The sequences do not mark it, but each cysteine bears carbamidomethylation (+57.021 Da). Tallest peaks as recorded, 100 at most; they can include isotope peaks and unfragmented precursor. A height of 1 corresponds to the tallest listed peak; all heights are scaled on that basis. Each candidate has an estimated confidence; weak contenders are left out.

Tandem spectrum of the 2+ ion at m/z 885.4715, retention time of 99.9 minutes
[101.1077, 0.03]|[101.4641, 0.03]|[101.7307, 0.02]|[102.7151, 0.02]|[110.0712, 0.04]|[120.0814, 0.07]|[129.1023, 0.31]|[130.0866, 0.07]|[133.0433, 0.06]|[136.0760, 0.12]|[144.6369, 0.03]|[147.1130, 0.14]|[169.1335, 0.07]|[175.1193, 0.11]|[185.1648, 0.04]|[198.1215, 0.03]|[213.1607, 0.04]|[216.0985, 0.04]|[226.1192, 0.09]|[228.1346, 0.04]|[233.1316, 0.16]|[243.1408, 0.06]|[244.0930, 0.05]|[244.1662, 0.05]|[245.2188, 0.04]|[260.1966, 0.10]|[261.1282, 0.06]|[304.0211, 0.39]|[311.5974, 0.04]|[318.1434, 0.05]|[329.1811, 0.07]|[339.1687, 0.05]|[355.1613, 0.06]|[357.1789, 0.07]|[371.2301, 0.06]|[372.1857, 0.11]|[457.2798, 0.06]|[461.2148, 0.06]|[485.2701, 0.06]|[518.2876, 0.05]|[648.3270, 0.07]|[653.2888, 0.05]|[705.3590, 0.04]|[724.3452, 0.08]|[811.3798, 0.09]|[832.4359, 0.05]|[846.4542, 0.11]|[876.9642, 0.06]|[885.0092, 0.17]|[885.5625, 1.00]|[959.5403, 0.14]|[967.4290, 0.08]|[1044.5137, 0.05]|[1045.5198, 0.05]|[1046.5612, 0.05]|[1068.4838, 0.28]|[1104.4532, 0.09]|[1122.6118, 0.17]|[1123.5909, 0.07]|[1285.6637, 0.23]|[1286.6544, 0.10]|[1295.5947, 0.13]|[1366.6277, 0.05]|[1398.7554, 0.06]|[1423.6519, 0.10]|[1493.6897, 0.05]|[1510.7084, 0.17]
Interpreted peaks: 129.1023 y1-H2O+; 1285.6637 y10+; 1122.6118 y9+; 147.1130 y1+; 959.5403 y8+; 136.0760 Imm-Y; 372.1857 b3+; 846.4542 y7+; 260.1966 y2+; 226.1192 b2-NH3+; 357.1789 int(NEI); 130.0866 y1-NH3+; 648.3270 b5+; 329.1811 int(ITN); 485.2701 b4+; 1398.7554 y11+; 243.1408 b2+; 876.9642 prec-NH3++; 355.1613 b3-NH3+; 371.2301 y3-H2O+; 518.2876 y4+; 1493.6897 b12-NH3+; 101.1077 a1+
Shortlist:
#1 KNEIYYITNLEELK (99%)
Formula: C81H128N18O26 | Error: +2.1 ppm | Share of listed intensity explained: 34% | Bond coverage: 9 of 13 | Source protein: Response regulator receiver domain protein (HCBAA847_1799, A0AAI8MPE8) | Neutral mass: 1768.928 Da

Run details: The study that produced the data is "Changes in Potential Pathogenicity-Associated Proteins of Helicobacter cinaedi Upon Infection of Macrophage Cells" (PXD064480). The biological source of the sample is Helicobacter cinaedi CCUG 18818 = ATCC BAA-847. Bacterial cells lysed in SDS/urea, reduced with DTT, alkylated with iodoacetamide, trypsin digested, StageTip desalted; nanoLC on 50 cm C18 column, Q Exactive HF-X DDA top-15 HCD; Mascot and X! Tandem search. The sample: strain: ATCC BAA-847. Cleaved with trypsin.